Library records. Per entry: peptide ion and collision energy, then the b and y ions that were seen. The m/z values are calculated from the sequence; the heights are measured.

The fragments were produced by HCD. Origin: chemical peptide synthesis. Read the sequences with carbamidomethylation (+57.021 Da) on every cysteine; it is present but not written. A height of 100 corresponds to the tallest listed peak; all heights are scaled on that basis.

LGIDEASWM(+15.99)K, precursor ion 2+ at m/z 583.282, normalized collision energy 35
(147.113, 48) "y1"
(171.113, 100) "b2"
(284.197, 11) "b3"
(294.148, 46) "y2"
(399.224, 21) "b4"
(480.228, 25) "y3"
(567.260, 29) "y4"
(638.297, 38) "y5"
(767.339, 28) "y6"
(882.366, 81) "y7"
(995.450, 13) "y8"
(1052.472, 42) "y9"

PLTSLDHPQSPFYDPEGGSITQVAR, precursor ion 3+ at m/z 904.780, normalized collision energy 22
(175.119, 2) "y1"
(211.144, 6) "b2"
(246.156, 4) "y2"
(312.192, 3) "b3"
(345.224, 2) "y3"
(399.224, 1) "b4"
(473.283, 3) "y4"
(495.256, 1) "b9++"
(512.308, 1) "b5"
(538.772, 2) "b10++"
(557.796, 100) "y11++"
(574.331, 11) "y5"
(587.299, 2) "b11++"
(615.310, 17) "y12++"
(627.335, 2) "b6"
(660.833, 13) "b12++"
(687.415, 5) "y6"
(696.841, 4) "y13++"
(742.364, 12) "b13++"
(764.394, 8) "b7"
(774.447, 5) "y7"
(799.878, 73) "b14++"
(818.902, 10) "y15++"
(831.468, 9) "y8"
(848.404, 3) "b15++"
(861.446, 1) "b8"
(862.418, 5) "y16++"
(888.490, 22) "y9"
(912.926, 11) "b16++"
(941.436, 4) "b17++"
(969.947, 4) "b18++"
(974.974, 7) "y18++"
(989.505, 3) "b9"
(1013.463, 3) "b19++"
(1017.532, 7) "y10"
(1043.503, 1) "y19++"
(1070.005, 2) "b20++"
(1076.537, 8) "b10"
(1101.016, 2) "y20++"
(1114.585, 46) "y11"
(1120.529, 1) "b21++"
(1157.559, 1) "y21++"
(1184.558, 1) "b22++"
(1201.075, 2) "y22++"
(1229.612, 13) "y12"
(1234.092, 1) "b23++"
(1251.598, 9) "y23++"
(1269.611, 1) "b24++"
(1308.141, 1) "y24++"
(1320.658, 5) "b12"
(1392.675, 3) "y13"
(1483.722, 6) "b13"
(1598.749, 17) "b14"

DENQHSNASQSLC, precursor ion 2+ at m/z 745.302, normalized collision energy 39
(179.048, 100) "y1"
(245.077, 9) "b2"
(292.133, 13) "y2"
(359.120, 4) "b3"
(379.165, 1) "y3"
(413.160, 2) "b7++"
(448.678, 3) "b8++"
(487.178, 5) "b4"
(492.194, 1) "b9++"
(624.237, 13) "b5"
(711.269, 9) "b6"
(825.312, 7) "b7"
(896.349, 11) "b8"
(983.381, 4) "b9"
(1111.440, 1) "b10"
(1198.472, 1) "b11"

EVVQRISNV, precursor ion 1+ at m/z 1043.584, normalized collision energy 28
(612.346, 82) "b5"
(725.430, 24) "b6"
(812.462, 23) "b7"
(914.542, 98) "y8"
(926.505, 100) "b8"

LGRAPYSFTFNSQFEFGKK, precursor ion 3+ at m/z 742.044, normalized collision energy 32
(147.113, 58) "y1"
(171.113, 12) "b2"
(248.156, 39) "b5++"
(275.208, 9) "y2"
(327.214, 13) "b3"
(332.229, 41) "y3"
(373.203, 21) "b7++"
(446.737, 15) "b8++"
(479.298, 66) "y4"
(497.261, 36) "b9++"
(542.775, 12) "y9++"
(608.340, 30) "y5"
(658.367, 52) "b6"
(745.399, 100) "b7"
(755.409, 60) "y6"
(883.467, 35) "y7"
(892.468, 64) "b8"
(970.499, 79) "y8"
(993.515, 60) "b9"
(1084.542, 68) "y9"
(1140.584, 21) "b10"
(1231.611, 34) "y10"
(1332.658, 16) "y11"

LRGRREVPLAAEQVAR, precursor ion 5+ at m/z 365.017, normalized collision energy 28
(123.582, 1) "y2++"
(173.116, 2) "y3++"
(175.119, 31) "y1"
(237.145, 1) "y4++"
(242.161, 1) "b4++"
(246.156, 77) "y2"
(256.824, 4) "b6+++"
(270.192, 1) "b2"
(289.847, 9) "b7+++"
(320.212, 8) "b5++"
(322.198, 28) "b8+++"
(327.214, 1) "b3"
(345.224, 55) "y3"
(359.893, 57) "b9+++"
(383.572, 100) "b10+++"
(384.733, 2) "b6++"
(407.251, 58) "b11+++"
(434.267, 4) "b7++"
(450.265, 44) "b12+++"
(473.283, 13) "y4"
(482.794, 2) "b8++"
(492.951, 8) "b13+++"
(539.336, 25) "b9++"
(574.854, 44) "b10++"
(610.373, 22) "b11++"
(674.894, 8) "b12++"

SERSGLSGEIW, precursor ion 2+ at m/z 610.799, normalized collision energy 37
(205.097, 37) "y1"
(217.082, 2) "b2"
(315.664, 1) "b6++"
(318.181, 9) "y2"
(373.183, 3) "b3"
(387.691, 1) "b8++"
(460.215, 1) "b4"
(517.237, 2) "b5"
(630.321, 6) "b6"
(717.353, 7) "b7"
(761.383, 22) "y7"
(774.374, 13) "b8"
(903.417, 100) "b9"
(1016.501, 8) "b10"

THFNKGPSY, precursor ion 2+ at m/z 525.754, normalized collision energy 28
(182.081, 6) "y1"
(239.114, 87) "b2"
(269.113, 2) "y2"
(366.166, 7) "y3"
(386.182, 19) "b3"
(391.701, 6) "b7++"
(423.187, 8) "y4"
(435.217, 10) "b8++"
(475.230, 56) "y8++"
(500.225, 3) "b4"
(551.282, 8) "y5"
(628.320, 4) "b5"
(665.325, 19) "y6"
(685.342, 5) "b6"
(812.394, 100) "y7"
(869.426, 2) "b8"
(949.453, 1) "y8"

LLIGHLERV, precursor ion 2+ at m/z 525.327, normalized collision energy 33
(118.086, 2) "y1"
(227.175, 50) "b2"
(274.187, 7) "y2"
(327.190, 29) "y5++"
(340.259, 2) "b3"
(355.701, 34) "y6++"
(403.230, 12) "y3"
(412.243, 59) "y7++"
(466.787, 2) "b8++"
(468.785, 20) "y8++"
(516.314, 26) "y4"
(534.340, 2) "b5"
(653.373, 23) "y5"
(710.394, 100) "y6"
(823.478, 88) "y7"
(936.562, 10) "y8"

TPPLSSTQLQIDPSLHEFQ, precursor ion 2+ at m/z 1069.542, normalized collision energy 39
(147.076, 24) "y1"
(199.108, 100) "b2"
(296.160, 92) "b3"
(409.245, 23) "b4"
(496.277, 12) "b5"
(560.246, 94) "y4"
(583.309, 17) "b6"
(673.330, 17) "y5"
(684.356, 7) "b7"
(760.362, 6) "y6"
(812.415, 26) "b8"
(857.415, 95) "y7"
(925.499, 12) "b9"
(972.442, 12) "y8"
(1053.557, 6) "b10"
(1085.526, 6) "y9"
(1213.585, 5) "y10"
(1326.669, 7) "y11"
(1729.839, 4) "y15"
(1939.976, 4) "y17"

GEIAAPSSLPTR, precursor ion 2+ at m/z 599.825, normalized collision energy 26
(175.119, 1) "y1"
(187.071, 16) "b2"
(276.167, 1) "y2"
(300.155, 35) "b3"
(330.687, 1) "y6++"
(371.193, 30) "b4"
(373.219, 9) "y3"
(379.214, 23) "y7++"
(414.732, 10) "y8++"
(442.230, 28) "b5"
(450.251, 1) "y9++"
(486.303, 2) "y4"
(506.793, 4) "y10++"
(539.282, 1) "b6"
(573.336, 2) "y5"
(626.314, 1) "b7"
(660.367, 3) "y6"
(713.346, 1) "b8"
(757.420, 100) "y7"
(826.430, 1) "b9"
(828.457, 21) "y8"
(899.495, 19) "y9"
(1012.579, 2) "y10"

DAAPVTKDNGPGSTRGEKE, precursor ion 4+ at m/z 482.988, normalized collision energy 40
(148.060, 48) "y1"
(187.071, 100) "b2"
(258.108, 9) "b3"
(276.155, 18) "y2"
(320.830, 4) "y9+++"
(355.161, 3) "b4"
(432.215, 8) "y8++"
(462.219, 3) "y4"
(480.741, 20) "y9++"
(492.574, 10) "y14+++"
(509.252, 17) "y10++"
(525.597, 4) "y15+++"
(557.948, 7) "y16+++"
(566.273, 7) "y11++"
(605.789, 2) "b13++"
(623.787, 12) "y12++"
(687.834, 14) "y13++"
(719.368, 3) "y6"
(738.358, 26) "y14++"
(787.892, 7) "y15++"
(806.400, 8) "y7"
(863.422, 17) "y8"
(960.474, 13) "y9"
(1017.496, 11) "y10"
(1131.539, 6) "y11"
(1246.566, 6) "y12"

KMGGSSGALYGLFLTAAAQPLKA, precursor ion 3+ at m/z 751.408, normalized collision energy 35
(218.150, 53) "y2"
(331.234, 5) "y3"
(374.186, 1) "b4"
(395.200, 2) "b9++"
(428.287, 100) "y4"
(461.218, 3) "b5"
(476.731, 3) "b10++"
(505.242, 19) "b11++"
(556.345, 7) "y5"
(561.784, 15) "b12++"
(605.271, 3) "b7"
(627.382, 23) "y6"
(635.318, 9) "b13++"
(676.308, 17) "b8"
(691.860, 4) "b14++"
(698.420, 39) "y7"
(742.384, 7) "b15++"
(769.457, 35) "y8"
(777.903, 2) "b16++"
(789.392, 25) "b9"
(813.421, 3) "b17++"
(870.504, 56) "y9"
(952.456, 10) "b10"
(961.496, 2) "b20++"
(983.588, 22) "y10"
(1009.477, 47) "b11"
(1122.561, 45) "b12"
(1130.657, 12) "y11"
(1269.630, 14) "b13"
(1300.762, 3) "y13"
(1382.714, 2) "b14"